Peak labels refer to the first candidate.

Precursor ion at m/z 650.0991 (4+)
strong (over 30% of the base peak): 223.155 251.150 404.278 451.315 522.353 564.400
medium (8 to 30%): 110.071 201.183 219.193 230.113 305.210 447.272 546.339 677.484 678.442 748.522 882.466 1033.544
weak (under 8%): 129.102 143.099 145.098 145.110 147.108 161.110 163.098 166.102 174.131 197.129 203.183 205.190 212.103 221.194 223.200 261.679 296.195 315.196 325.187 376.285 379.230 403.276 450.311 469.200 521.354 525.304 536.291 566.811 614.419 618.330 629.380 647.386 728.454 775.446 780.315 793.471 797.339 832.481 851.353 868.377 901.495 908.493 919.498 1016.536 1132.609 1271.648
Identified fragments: y1 +K[+304.2054] 451.315, y2 +A 522.353, y2 2+ 261.679, y4 +GV 678.442, y5 +D 793.471, y6 +D 908.493, b2 +HI 251.150, b4 +PV 447.272, b5 +V 546.339, b6 +T 647.386, b7 +Q 775.446, b9 +GS 919.498, b10 +N 1033.544, b11 +V 1132.609, b11 2+ 566.811, b6-H2O 629.380, b6-H2O 2+ 315.196, b9-H2O 901.495, a2 223.155, PV internal 197.129, TQ-H2O internal 212.103, TQ internal 230.113, PVV internal 296.195, PVVTQ internal 525.304, imm. H 110.071, intact tag 305.210
ID: HIPVVTQGSNVQSLTQDDGVAK[+304.2054]
ID confidence: confident, 99%
Modified residues: an iTRAQ 8-plex tag on K22; Calculated mass: 2596.3763 Da; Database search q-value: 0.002; Protein: Complement C3 (C3, Q2UVX4); Precursor neutral mass: 2596.367 Da; Order taken from the database: H1-I2, P3-V4, G8-S9, Q12-Q16, G19-V20

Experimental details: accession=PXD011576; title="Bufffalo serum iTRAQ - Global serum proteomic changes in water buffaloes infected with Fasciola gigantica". The biological material was derived from Bos taurus. The study examines how infection with the liver fluke Fasciola gigantica changes the serum proteome of water buffaloes, in search of diagnostic biomarkers. Infected and mock-infected buffaloes were sampled at 3, 42 and 70 days post-infection, and pooled serum samples were compared by iTRAQ 8-plex labelling. Selected proteins were then validated by PRM. Recorded for this sample: material: serum; extract: abundant protein depletion (ProteoMiner), tryptic peptides. The protease here was trypsin. Precursors were fragmented using HCD; instrument: LTQ Orbitrap.